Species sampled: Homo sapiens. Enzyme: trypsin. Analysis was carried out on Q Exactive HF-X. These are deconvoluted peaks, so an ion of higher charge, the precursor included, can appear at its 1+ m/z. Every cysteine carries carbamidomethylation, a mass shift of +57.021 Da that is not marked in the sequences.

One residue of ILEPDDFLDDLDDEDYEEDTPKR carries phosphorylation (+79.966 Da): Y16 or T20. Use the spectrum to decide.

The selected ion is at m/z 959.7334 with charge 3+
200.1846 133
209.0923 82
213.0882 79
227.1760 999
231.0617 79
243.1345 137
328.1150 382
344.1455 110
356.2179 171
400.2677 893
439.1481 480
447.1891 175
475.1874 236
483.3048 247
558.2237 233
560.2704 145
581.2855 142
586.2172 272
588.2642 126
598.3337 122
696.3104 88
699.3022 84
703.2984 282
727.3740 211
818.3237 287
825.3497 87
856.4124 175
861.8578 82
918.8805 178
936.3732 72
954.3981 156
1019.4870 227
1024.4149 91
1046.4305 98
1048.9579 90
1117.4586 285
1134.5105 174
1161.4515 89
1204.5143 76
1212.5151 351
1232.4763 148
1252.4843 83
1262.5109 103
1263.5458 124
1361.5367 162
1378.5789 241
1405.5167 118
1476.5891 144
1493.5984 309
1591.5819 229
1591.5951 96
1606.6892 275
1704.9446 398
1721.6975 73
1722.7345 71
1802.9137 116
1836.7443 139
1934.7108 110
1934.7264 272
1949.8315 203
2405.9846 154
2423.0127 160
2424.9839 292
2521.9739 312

site: T20 | peptide: ILEPDDFLDDLDDEDYEEDT(ph)PKR. The observation of y4 at 581.2855, y5 at 696.3104 and y7 at 954.3981 is consistent with T20 and inconsistent with Y16.

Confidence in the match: very strong
Annotated peaks: b2 = 227.1760, y3 = 400.2677, internal PDD = 328.1150, y20-H3PO4(2+) = 1212.5151, y20 = 2521.9739, y12-H3PO4 = 1493.5984, y8 = 1117.4586, internal PDDFLD = 703.2984, y13-H3PO4 = 1606.6892, y4-H3PO4 = 483.3048, y11-H3PO4 = 1378.5789, y12 = 1591.5819, y8-H3PO4 = 1019.4870, y6-H3PO4 = 727.3740, y16-H3PO4 = 1949.8315, y15-H3PO4(2+) = 918.8805, y7-H3PO4 = 856.4124, y9-H3PO4 = 1134.5105, b3 = 356.2179, y10 = 1361.5367, y7 = 954.3981, y9 = 1232.4763, y4 = 581.2855, y15-H3PO4 = 1836.7443, internal LE = 243.1345, internal PDDFL = 588.2642, y10-H3PO4 = 1263.5458, y5-H3PO4 = 598.3337, y15 = 1934.7108, internal LDD = 344.1455, y16(2+) = 1024.4149, y17-H3PO4(2+) = 1048.9579, y5 = 696.3104, y6 = 825.3497, y20-H2O(2+) = 1252.4843, internal PD = 213.0882, internal DD = 231.0617, y14-H3PO4 = 1721.6975, y7-H2O = 936.3732